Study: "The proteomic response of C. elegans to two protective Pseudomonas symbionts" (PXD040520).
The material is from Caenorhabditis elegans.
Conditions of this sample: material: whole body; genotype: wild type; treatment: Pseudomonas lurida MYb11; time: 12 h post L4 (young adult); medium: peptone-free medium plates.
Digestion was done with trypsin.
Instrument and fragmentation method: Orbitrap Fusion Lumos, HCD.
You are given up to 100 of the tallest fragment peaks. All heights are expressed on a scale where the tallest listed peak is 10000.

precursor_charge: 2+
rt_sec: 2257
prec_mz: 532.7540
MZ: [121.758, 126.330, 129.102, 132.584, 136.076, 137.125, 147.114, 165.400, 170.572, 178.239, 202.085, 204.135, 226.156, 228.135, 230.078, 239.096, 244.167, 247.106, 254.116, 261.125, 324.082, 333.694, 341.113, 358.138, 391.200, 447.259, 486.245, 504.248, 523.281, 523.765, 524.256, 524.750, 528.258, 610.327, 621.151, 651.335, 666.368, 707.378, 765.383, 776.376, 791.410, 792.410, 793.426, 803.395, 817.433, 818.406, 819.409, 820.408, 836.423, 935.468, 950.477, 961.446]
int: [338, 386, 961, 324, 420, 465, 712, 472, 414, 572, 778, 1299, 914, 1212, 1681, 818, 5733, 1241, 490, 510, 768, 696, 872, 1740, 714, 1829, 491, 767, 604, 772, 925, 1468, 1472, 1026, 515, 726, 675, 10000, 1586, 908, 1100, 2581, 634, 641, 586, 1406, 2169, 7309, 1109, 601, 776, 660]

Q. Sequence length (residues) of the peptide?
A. A total of 10 residues.

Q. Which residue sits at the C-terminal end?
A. K = lysine.

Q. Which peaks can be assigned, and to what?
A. 707.38 -> y7, 447.26 -> y5, 358.14 -> b3, 230.08 -> b2, 818.41 -> y8-NH3, 204.14 -> y2, 610.33 -> y6, 129.10 -> y1-H2O, 341.11 -> b3-NH3, 202.09 -> a2, 504.25 -> PYGSV internal, 147.11 -> y1, 817.43 -> y8-H2O, 136.08 -> immonium Y

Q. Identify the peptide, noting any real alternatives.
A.
1. NDQPYGSVGK (near certain, 99%)